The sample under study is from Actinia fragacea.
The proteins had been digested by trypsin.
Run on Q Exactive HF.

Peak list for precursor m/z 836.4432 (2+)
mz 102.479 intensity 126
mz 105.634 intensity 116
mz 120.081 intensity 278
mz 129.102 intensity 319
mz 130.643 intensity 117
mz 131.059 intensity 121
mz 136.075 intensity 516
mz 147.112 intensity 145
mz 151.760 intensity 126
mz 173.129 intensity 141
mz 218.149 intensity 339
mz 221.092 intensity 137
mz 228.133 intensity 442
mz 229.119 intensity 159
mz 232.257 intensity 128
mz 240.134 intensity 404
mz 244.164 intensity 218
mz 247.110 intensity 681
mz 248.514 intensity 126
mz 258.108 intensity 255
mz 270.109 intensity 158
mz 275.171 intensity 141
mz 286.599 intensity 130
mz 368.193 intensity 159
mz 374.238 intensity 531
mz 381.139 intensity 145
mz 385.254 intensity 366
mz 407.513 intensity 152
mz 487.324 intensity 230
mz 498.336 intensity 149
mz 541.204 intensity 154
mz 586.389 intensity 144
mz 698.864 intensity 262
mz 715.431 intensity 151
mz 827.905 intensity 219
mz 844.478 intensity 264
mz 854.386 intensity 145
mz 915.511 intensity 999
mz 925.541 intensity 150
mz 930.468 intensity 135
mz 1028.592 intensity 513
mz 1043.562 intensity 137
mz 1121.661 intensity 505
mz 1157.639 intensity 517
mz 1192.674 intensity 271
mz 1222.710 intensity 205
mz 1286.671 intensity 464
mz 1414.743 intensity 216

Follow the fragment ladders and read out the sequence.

The precursor m/z of 836.4432 at charge 2+ translates to a neutral mass of 1670.872 Da.

The y-ion series, read from the C-terminus, with a start of 19.018 (water plus a proton):
y1 147.112: +128.094 = K
y2 218.149: +71.037 = A
y? 374.238: +156.089 = a gap that fits R, or G + V (order open)
y? 487.324: +113.086 = L/I
y? 586.389: +99.065 = V
y? 715.431: +129.042 = E
y? 844.478: +129.047 = E
y? 915.511: +71.033 = A
y? 1028.592: +113.081 = L/I
y? 1157.639: +129.047 = E
y? 1286.671: +129.032 = E
y? 1414.743: +128.072 = Q
From the end of the y ladder to the whole peptide (MH+): 257.14 = a gap that fits A + W, or E + K, or R + T (order open)

From these steps alone: {257.14}QEELAEEVL{156.089}AK. I and L are not distinguished.

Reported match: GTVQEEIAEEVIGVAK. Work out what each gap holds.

257.14 = GTV (calculated 257.138)
156.089 = GV (calculated 156.090)
Total: 1670.873 Da calculated, 1670.872 Da from the precursor.

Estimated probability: 99%
Peak identities: y1-H2O 129.102 | y1 147.112 | y2 218.149 | int VQ 228.133 | int EV 229.119 | b3-H2O 240.134 | int QE 258.108 | b4-H2O 368.193 | y4 374.238 | y5 487.324 | y6 586.389 | y13-H2O²⁺ 698.864 | y7 715.431 | y8 844.478 | y9 915.511 | y10 1028.592 | y11 1157.639 | y12 1286.671 | y13 1414.743